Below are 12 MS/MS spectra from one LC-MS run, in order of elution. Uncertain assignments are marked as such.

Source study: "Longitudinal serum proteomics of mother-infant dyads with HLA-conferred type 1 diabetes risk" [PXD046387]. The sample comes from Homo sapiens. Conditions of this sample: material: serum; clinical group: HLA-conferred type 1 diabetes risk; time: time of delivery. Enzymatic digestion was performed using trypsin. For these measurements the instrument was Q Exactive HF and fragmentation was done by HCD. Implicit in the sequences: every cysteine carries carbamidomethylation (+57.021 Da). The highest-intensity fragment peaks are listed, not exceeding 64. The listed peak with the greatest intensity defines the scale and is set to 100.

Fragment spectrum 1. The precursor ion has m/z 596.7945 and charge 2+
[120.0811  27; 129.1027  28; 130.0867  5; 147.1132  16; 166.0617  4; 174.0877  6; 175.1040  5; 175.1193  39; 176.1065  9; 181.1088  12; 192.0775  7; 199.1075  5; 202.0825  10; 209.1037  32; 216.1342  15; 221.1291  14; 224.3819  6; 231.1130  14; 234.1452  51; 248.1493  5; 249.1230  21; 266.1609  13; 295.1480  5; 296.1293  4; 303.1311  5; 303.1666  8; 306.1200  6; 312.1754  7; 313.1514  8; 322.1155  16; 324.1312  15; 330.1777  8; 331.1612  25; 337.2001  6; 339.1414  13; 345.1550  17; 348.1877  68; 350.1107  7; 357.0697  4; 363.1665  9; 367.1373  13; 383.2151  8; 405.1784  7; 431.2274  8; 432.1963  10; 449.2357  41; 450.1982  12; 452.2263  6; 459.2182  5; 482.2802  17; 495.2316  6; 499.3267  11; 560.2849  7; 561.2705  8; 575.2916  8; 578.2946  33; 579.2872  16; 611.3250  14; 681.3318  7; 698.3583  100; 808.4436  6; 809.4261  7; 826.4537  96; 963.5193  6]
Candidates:
1) [Carbamyl]-DAHKSEVAHR - 0.80
Annotation: 698.3583 = y6, 826.4537 = y7, 175.1193 = y1, 482.2802 = y4, 611.3250 = y5, 367.1373 = b3, 339.1414 = a3, 202.0825 = a2, 383.2151 = y3, 312.1754 = y2, 681.3318 = y6-NH3, 809.4261 = y7-NH3, 337.2001 = internal AHK, 808.4436 = y7-H2O, 963.5193 = y8, 495.2316 = b4, 295.1480 = y2-NH3

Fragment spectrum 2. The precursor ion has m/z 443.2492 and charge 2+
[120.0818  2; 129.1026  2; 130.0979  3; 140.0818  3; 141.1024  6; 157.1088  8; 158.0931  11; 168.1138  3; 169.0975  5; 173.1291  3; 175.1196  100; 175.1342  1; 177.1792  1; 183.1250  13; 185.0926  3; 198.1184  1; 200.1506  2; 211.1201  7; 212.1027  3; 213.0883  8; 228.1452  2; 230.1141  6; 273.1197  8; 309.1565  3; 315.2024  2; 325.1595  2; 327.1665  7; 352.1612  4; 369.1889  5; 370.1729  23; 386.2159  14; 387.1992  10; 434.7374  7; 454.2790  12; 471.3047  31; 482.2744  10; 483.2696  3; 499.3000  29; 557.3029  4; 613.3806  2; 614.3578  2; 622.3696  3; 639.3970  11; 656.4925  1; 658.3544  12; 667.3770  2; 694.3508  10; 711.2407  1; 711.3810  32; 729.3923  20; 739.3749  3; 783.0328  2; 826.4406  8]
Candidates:
1) RATGIPDR - 0.99
Formula: C36H64N14O12
Calculated monoisotopic mass: 884.4828 Da
Bond coverage: 6 of 7
Annotation: 175.1196 = y1, 711.3810 = b7, 471.3047 = a5, 499.3000 = b5, 370.1729 = y3-NH3, 729.3923 = y7, 386.2159 = b4, 658.3544 = y6, 158.0931 = y1-NH3, 694.3508 = b7-NH3, 482.2744 = b5-NH3, 387.1992 = y3, 213.0883 = internal PD, 273.1197 = y2-NH3, 157.1088 = y1-H2O, 211.1201 = b2-NH3, 434.7374 = parent-NH3^2, 230.1141 = internal ATG, 369.1889 = b4-NH3, 557.3029 = y5, 212.1027 = internal ATG-H2O, 185.0926 = internal PD-CO, 200.1506 = a2, 228.1452 = b2

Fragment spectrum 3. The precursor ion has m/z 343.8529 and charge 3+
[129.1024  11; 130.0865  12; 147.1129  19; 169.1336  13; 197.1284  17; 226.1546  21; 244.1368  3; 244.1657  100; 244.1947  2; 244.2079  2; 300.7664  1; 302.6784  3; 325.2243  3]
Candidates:
1) KPPDSYPPK at M+1 - 0.55
Annotation: 244.1657 = y2, 226.1546 = b2, 147.1129 = y1, 130.0865 = y1-NH3, 129.1024 = y1-H2O

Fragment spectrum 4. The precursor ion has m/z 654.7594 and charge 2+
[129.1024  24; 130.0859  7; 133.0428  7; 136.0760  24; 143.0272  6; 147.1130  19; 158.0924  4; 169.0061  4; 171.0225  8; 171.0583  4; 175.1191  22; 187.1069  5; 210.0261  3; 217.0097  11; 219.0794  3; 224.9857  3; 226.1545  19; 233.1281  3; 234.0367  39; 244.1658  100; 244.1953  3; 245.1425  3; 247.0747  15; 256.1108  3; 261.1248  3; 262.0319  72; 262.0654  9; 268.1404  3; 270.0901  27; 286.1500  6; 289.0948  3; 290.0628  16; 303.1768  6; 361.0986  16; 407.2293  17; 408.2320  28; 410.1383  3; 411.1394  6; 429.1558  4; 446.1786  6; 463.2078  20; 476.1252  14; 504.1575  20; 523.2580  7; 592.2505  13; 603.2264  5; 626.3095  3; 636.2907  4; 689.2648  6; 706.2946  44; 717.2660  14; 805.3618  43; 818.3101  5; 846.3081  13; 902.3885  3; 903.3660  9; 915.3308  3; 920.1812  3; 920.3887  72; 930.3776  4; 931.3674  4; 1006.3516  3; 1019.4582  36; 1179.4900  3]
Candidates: unassigned

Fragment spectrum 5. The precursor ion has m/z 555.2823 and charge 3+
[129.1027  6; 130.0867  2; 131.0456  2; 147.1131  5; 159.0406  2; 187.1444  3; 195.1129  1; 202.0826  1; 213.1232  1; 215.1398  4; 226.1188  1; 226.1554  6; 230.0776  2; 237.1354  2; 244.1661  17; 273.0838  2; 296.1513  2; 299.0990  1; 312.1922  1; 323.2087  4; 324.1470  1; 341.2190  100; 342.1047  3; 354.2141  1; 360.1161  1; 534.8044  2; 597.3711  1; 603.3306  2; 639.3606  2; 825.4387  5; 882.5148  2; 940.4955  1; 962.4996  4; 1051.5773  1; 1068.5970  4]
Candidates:
1) [Carbamyl]-DNSVHWERPQKPK - 0.90
Formula: C72H110N24O22
Calculated monoisotopic mass: 1662.8227 Da
Bond coverage: 9 of 12
Annotation: 244.1661 = y2, 129.1027 = y1-H2O, 226.1554 = y2-H2O, 147.1131 = y1, 1068.5970 = y8, 342.1047 = b3-H2O, 603.3306 = y9^2, 131.0456 = a1, 882.5148 = y7, 159.0406 = b1, 273.0838 = b2, 130.0867 = y1-NH3, 534.8044 = y8^2, 354.2141 = internal PQK, 360.1161 = b3, 1051.5773 = y8-NH3, 597.3711 = y5

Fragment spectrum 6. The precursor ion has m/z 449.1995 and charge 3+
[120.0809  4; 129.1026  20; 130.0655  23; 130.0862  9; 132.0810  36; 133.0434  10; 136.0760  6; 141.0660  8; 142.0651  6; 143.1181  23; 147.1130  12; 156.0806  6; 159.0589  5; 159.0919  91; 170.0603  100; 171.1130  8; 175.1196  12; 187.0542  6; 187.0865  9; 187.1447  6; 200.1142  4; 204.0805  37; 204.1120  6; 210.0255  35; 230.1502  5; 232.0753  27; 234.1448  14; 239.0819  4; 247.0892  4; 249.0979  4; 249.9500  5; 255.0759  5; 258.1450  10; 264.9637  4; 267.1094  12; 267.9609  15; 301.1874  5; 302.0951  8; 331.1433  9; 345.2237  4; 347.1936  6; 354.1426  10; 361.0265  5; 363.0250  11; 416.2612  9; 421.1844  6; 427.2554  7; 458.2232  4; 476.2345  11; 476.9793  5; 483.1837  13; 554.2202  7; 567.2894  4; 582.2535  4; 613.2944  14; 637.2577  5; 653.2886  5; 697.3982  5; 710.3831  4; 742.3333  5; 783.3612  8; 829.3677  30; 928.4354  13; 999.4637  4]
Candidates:
1) WCAVSEHEAT[Formyl]K - 0.90
Formula: C57H84N16O20S
Calculated monoisotopic mass: 1344.5769 Da
Bond coverage: 8 of 10
Annotation: 159.0919 = imm W, 829.3677 = y7, 129.1026 = y1-H2O, 613.2944 = y5, 928.4354 = y8, 483.1837 = internal SEHE, 147.1130 = y1, 476.2345 = y4, 258.1450 = y2-H2O, 354.1426 = internal SEH, 133.0434 = imm C(cam), 331.1433 = internal CAV, 130.0862 = y1-NH3, 347.1936 = y3, 742.3333 = y6, 458.2232 = y4-H2O, 999.4637 = y9

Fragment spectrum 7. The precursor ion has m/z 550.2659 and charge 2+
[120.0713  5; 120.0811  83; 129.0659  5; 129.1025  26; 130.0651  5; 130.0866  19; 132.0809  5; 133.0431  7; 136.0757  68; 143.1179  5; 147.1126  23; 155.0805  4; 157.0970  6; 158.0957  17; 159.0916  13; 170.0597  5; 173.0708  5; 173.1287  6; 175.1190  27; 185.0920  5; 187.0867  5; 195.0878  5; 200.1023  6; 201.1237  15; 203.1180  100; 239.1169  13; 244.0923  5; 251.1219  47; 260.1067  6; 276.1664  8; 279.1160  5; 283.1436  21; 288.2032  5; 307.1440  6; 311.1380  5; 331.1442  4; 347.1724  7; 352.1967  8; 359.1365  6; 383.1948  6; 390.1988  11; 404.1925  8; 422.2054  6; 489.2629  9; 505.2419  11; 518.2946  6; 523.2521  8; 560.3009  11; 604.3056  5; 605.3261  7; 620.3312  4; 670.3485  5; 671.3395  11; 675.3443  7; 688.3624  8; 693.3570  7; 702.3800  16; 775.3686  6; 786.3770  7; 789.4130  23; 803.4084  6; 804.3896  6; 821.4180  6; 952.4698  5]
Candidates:
1) FMQAVTGW[Dioxidation]K - 0.90
Formula: C50H74N12O14S
Calculated monoisotopic mass: 1098.5168 Da
Bond coverage: 6 of 8
Annotation: 120.0811 = imm F, 251.1219 = a2, 129.1025 = y1-H2O, 147.1126 = y1, 130.0866 = y1-NH3, 159.0916 = imm W, 505.2419 = y4-H2O, 404.1925 = y3-H2O, 523.2521 = y4, 347.1724 = y2-H2O, 675.3443 = y6-H2O, 693.3570 = y6, 804.3896 = y7-NH3, 803.4084 = y7-H2O, 422.2054 = y3, 821.4180 = y7, 604.3056 = y5-H2O, 952.4698 = y8, 279.1160 = b2, 331.1442 = internal MQA

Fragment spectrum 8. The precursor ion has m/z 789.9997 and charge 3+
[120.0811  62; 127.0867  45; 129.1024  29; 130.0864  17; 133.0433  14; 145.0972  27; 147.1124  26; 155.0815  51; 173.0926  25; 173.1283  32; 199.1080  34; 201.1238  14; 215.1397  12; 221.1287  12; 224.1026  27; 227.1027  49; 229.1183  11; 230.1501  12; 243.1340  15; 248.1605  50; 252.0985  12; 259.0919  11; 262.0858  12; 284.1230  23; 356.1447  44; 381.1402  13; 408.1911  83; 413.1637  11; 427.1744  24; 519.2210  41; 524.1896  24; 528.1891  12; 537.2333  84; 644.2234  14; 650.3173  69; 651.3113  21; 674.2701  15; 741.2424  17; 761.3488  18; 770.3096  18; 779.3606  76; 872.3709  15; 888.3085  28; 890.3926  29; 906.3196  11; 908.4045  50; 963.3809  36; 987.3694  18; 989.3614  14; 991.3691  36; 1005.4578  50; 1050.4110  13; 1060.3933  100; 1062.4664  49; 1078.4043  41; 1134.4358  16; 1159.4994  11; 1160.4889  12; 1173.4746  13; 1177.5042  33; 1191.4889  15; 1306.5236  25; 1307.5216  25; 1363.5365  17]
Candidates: no reliable match

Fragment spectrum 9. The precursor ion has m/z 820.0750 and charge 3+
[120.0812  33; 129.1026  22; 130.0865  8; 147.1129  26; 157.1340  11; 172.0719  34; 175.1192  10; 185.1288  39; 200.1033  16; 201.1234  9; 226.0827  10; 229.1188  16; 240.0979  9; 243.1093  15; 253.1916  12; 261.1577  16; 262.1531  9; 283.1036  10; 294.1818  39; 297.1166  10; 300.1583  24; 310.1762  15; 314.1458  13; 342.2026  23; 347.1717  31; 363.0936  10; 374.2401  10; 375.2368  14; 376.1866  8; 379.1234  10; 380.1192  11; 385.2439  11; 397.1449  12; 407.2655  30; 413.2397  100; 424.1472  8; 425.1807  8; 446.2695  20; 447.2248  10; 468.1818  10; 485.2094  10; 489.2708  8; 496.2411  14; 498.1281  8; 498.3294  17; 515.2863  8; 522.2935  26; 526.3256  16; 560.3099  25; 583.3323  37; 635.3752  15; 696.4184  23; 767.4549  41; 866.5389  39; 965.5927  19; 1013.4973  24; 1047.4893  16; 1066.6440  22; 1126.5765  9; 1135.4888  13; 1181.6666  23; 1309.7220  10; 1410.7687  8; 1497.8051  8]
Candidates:
1) [Carbamyl]-QQNAQGGFSSTQDTVVALHALSR - 0.85
Formula: C102H164N34O37
Calculated monoisotopic mass: 2457.1997 Da
Bond coverage: 15 of 22
Annotation: 767.4549 = y7, 583.3323 = y5, 172.0719 = b1, 120.0812 = imm F, 696.4184 = y6, 1181.6666 = y11, 1066.6440 = y10, 446.2695 = y4, 965.5927 = y9, 243.1093 = internal QGG, 375.2368 = y3, 314.1458 = internal QNA, 397.1449 = b3-NH3, 283.1036 = b2-NH3, 1309.7220 = y12, 485.2094 = b4, 175.1192 = y1, 468.1818 = b4-NH3, 262.1531 = y2, 1497.8051 = y14, 1410.7687 = y13

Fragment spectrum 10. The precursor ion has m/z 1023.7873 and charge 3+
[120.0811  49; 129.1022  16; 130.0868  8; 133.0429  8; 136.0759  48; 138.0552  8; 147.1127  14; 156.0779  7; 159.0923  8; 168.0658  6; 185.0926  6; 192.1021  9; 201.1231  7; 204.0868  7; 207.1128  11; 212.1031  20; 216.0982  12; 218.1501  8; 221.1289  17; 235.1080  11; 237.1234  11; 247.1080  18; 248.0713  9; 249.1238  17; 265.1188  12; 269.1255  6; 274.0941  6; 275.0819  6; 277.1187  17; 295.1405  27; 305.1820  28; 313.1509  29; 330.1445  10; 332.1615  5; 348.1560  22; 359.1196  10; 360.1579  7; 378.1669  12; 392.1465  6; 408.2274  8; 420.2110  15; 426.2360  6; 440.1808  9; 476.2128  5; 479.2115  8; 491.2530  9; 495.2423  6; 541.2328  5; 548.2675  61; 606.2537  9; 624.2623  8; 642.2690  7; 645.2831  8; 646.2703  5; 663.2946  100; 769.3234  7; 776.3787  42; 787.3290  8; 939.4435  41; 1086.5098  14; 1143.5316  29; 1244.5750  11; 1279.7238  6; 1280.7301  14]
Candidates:
1) YTTFEYPNTISFSCNTGFYLN[Deamidated]GADSAK - 0.99
Formula: C138H193N31O47S
Calculated monoisotopic mass: 3068.3386 Da
Bond coverage: 12 of 26
Annotation: 663.2946 = y7, 548.2675 = y6, 120.0811 = imm F, 136.0759 = imm Y, 776.3787 = y8, 939.4435 = y9, 1143.5316 = y11, 313.1509 = internal PNT, 305.1820 = y3, 295.1405 = internal PNT-H2O, 348.1560 = b3-H2O, 212.1031 = internal PN, 247.1080 = b2-H2O, 221.1289 = internal TF-CO, 277.1187 = internal FE, 249.1238 = internal TF, 129.1022 = y1-H2O, 420.2110 = y4, 1086.5098 = y10, 147.1127 = y1, 216.0982 = internal NT, 378.1669 = internal TFE, 265.1188 = b2, 237.1234 = a2, 207.1128 = internal SF-CO, 235.1080 = internal SF, 1244.5750 = y12, 359.1196 = internal N[Deamidated]GAD, 440.1808 = internal FEY, 248.0713 = internal SC, 787.3290 = b6-H2O, 133.0429 = imm C(cam), 645.2831 = y7-H2O, 130.0868 = y1-NH3, 218.1501 = y2, 479.2115 = internal TTFE, 624.2623 = b5-H2O, 201.1231 = y2-NH3, 360.1579 = internal TFE-H2O, 275.0819 = internal CN, 426.2360 = internal PNTI, 541.2328 = internal TFEY, 646.2703 = y7-NH3, 476.2128 = internal YPNT

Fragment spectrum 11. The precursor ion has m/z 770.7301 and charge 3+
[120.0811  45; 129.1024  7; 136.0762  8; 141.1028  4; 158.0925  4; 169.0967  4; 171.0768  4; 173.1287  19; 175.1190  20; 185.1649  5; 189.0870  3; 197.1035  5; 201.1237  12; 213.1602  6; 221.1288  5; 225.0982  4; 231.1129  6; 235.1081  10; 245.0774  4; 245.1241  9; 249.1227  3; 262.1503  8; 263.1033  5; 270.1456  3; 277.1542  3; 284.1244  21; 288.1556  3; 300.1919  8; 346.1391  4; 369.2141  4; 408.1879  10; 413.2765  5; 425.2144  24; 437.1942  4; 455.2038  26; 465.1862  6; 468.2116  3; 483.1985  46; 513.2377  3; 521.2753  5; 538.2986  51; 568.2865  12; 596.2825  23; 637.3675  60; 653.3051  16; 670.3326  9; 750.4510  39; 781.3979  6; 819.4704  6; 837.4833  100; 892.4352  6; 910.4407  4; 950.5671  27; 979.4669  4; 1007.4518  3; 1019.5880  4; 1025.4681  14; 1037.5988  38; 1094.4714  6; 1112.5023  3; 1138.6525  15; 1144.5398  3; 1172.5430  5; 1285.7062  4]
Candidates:
1) [Glu->pyro-Glu]-EFSHLGKEDFTSLSLVLYSR - 0.70
Annotation: 837.4833 = y7, 637.3675 = y5, 538.2986 = y4, 483.1985 = b4, 120.0811 = imm F, 750.4510 = y6, 1037.5988 = y9, 950.5671 = y8, 455.2038 = a4, 425.2144 = y3, 596.2825 = b5, 175.1190 = y1, 173.1287 = internal SL-CO, 653.3051 = b6, 1138.6525 = y10, 1025.4681 = b9, 201.1237 = internal SL, 568.2865 = a5, 408.1879 = y3-NH3, 235.1081 = internal FS, 245.1241 = y2-NH3, 262.1503 = y2, 136.0762 = imm Y, 300.1919 = internal SLV, 781.3979 = b7, 231.1129 = a2, 465.1862 = b4-H2O, 892.4352 = b8-H2O, 213.1602 = internal LV, 819.4704 = y7-H2O, 185.1649 = internal LV-CO, 221.1288 = internal FT-CO, 413.2765 = internal LSLV, 263.1033 = internal DF, 1172.5430 = b10, 197.1035 = internal SH-CO, 521.2753 = y4-NH3, 171.0768 = internal TS-H2O, 910.4407 = b8, 225.0982 = internal SH, 1285.7062 = y11, 158.0925 = y1-NH3, 245.0774 = internal ED, 1019.5880 = y9-H2O, 346.1391 = b3, 189.0870 = internal TS, 288.1556 = internal SLS, 270.1456 = internal SLS-H2O, 1144.5398 = a10, 1007.4518 = b9-H2O, 249.1227 = internal FT, 513.2377 = b9^2, 277.1542 = internal LY

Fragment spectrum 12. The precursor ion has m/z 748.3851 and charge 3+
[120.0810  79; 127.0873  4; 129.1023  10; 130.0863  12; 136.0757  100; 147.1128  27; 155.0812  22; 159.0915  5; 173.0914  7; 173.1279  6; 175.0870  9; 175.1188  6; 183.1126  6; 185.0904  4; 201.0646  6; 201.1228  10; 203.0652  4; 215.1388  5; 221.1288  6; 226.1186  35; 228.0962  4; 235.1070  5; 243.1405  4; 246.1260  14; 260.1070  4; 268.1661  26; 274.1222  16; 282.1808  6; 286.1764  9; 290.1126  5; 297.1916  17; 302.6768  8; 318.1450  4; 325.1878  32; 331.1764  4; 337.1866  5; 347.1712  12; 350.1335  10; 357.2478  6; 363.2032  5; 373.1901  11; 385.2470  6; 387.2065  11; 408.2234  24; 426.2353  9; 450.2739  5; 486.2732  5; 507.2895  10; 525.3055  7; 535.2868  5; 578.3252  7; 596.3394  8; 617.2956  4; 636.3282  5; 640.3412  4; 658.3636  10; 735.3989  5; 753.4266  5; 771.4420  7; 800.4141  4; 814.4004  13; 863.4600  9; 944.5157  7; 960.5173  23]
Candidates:
1) ATLVCLISDFYPGAVTVAW[Dioxidation]K - 0.90
Formula: C104H159N23O30S
Calculated monoisotopic mass: 2242.1344 Da
Bond coverage: 11 of 19
Annotation: 136.0757 = imm Y, 120.0810 = imm F, 226.1186 = internal PGA, 325.1878 = internal PGAV, 147.1128 = y1, 268.1661 = b3-H2O, 960.5173 = y9, 155.0812 = b2-H2O, 274.1222 = internal CL, 246.1260 = internal CL-CO, 347.1712 = y2-H2O, 130.0863 = y1-NH3, 387.2065 = internal CLI, 373.1901 = internal LVC, 129.1023 = y1-H2O, 201.1228 = internal IS, 658.3636 = b6, 350.1335 = internal SDF, 286.1764 = b3, 426.2353 = internal PGAVT, 863.4600 = y8, 173.0914 = b2, 771.4420 = b7, 525.3055 = internal PGAVTV, 385.2470 = b4, 183.1126 = internal IS-H2O, 357.2478 = a4, 173.1279 = internal IS-CO, 290.1126 = internal AW[Dioxidation], 753.4266 = b7-H2O, 735.3989 = y6, 636.3282 = y5, 159.0915 = imm W, 215.1388 = internal TL, 535.2868 = y4, 486.2732 = internal LVCL, 203.0652 = internal SD, 640.3412 = b6-H2O, 318.1450 = internal YPG, 260.1070 = internal VC